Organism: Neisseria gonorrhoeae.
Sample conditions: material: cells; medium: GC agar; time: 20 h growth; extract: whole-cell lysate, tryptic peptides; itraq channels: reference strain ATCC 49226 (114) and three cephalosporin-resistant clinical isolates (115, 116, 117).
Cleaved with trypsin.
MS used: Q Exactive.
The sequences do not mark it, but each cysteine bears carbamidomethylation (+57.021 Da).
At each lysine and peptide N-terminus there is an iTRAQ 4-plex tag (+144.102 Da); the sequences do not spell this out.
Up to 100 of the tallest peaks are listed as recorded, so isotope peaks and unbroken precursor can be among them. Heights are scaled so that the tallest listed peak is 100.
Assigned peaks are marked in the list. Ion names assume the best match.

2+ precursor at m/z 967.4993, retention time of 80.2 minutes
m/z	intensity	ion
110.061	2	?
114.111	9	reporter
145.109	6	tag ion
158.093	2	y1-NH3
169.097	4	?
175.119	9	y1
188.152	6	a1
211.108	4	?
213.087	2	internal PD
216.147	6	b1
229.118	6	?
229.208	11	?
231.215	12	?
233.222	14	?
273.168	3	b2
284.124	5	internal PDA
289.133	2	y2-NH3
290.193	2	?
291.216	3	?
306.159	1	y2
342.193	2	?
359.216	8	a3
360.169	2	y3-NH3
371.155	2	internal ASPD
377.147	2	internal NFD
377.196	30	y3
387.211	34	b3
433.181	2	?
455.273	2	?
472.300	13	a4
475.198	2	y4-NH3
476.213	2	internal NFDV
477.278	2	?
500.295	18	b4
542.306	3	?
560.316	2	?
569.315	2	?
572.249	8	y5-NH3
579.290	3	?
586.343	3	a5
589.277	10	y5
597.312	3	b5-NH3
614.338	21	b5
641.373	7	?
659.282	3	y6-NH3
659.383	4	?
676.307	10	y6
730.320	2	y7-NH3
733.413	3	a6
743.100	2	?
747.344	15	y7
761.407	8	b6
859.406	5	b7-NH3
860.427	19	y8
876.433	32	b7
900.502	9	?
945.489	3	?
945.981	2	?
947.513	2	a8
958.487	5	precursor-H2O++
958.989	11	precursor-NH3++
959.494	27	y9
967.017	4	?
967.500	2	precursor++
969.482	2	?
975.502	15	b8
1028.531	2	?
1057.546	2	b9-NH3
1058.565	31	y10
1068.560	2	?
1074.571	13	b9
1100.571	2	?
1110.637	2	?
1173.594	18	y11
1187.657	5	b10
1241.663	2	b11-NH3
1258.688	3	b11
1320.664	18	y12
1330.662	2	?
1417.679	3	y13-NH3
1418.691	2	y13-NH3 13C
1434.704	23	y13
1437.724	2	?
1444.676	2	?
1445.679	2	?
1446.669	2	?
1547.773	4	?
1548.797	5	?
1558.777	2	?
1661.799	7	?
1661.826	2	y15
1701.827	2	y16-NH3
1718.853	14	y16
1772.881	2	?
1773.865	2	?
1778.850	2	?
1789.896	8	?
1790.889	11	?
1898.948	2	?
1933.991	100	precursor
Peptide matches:
1. AGNLNFDVVIASPDAMR: firm
PTMs: only the fixed ones
Formula: C81[13C]3H136N23[15N]O26S
Monoisotopic mass: 1932.9849 Da
Precursor error: -0.5 ppm
Share of listed intensity explained: 78%
Backbone bonds with an ion: 15 of 16
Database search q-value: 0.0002